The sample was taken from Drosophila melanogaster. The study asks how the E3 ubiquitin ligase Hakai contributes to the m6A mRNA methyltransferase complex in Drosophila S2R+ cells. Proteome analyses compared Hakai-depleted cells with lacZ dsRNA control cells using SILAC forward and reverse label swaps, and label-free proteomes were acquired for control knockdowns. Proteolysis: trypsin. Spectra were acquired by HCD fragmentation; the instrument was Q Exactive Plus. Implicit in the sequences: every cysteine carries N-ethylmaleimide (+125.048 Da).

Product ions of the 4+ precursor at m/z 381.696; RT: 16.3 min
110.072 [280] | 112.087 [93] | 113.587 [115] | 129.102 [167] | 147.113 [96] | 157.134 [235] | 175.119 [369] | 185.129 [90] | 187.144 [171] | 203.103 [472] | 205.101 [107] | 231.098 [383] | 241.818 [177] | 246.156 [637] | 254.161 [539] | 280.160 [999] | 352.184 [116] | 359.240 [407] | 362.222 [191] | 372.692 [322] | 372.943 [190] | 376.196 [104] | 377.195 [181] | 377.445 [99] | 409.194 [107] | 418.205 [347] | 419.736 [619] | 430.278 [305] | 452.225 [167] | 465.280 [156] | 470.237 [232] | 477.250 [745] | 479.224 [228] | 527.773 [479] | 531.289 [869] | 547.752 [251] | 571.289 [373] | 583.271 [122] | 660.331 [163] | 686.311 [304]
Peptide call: RPESTDDRHAIAR 99%
PTMs: none; Intensity explained: 69%; Backbone bonds with an ion: 10 of 12; Protein: Zinc-finger protein at 72D, isoform B (Zn72D, Q86BI3); Taxon: Drosophila melanogaster; Order not fixed by the main ion series: R1-P2, E3-S4
Assigned peaks:
immonium H	110.072
immonium R-17	112.087
internal-AI-28	157.134
y(1)	175.119
internal-AI	185.129
y(6)^3	241.818
y(2)	246.156
b(2)	254.161
y(7)^3	280.160
y(9)^3	352.184
y(3)	359.240
y(6)^2	362.222
precursor-18^4	377.195
precursor-17^4	377.445
internal-DRH	409.194
y(7)^2	419.736
y(4)	430.278
b(4)-18	452.225
b(4)	470.237
y(8)^2	477.250
b(8)^2	479.224
y(9)^2	527.773
b(9)^2	547.752
b(5)	571.289
b(10)^2	583.271
b(6)	686.311